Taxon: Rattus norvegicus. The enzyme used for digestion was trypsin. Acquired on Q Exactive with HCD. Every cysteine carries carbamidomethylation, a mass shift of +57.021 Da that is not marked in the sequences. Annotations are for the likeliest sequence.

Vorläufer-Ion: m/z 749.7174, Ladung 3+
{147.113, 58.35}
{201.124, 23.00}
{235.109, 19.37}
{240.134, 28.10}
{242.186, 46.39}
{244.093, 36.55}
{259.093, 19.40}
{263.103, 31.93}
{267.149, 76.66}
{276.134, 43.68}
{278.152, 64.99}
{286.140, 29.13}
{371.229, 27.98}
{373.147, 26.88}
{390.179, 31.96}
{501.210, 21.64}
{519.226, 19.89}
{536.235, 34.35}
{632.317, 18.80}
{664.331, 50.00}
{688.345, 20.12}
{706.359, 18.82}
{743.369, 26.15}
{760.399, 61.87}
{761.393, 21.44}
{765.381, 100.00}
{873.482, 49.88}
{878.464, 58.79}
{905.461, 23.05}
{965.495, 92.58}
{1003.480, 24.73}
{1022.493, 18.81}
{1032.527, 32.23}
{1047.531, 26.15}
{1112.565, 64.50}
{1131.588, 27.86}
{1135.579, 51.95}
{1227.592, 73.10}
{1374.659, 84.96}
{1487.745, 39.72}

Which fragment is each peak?
y6 at 765.38; y8 at 965.50; y11 at 1374.66; y10 at 1227.59; y2 at 278.15; y9 at 1112.57; b6 at 760.40; y7 at 878.46; y1 at 147.11; b9 at 1135.58; y5 at 664.33; b7 at 873.48; b2 at 242.19; int FQ at 276.13; y12 at 1487.75; int EN at 244.09; y4 at 536.24; int NFQ at 390.18; int FD at 263.10; b3 at 371.23; b6-NH3 at 743.37; y16²⁺ at 1003.48; int SL at 201.12; int EE at 259.09; int FS at 235.11

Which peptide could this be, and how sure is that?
{"IKENFQIFDFSLTKEEMK": "secure"}

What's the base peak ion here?
Peak m/z 765.381 -> y6: the last 6 residues (TKEEMK), charge 1+.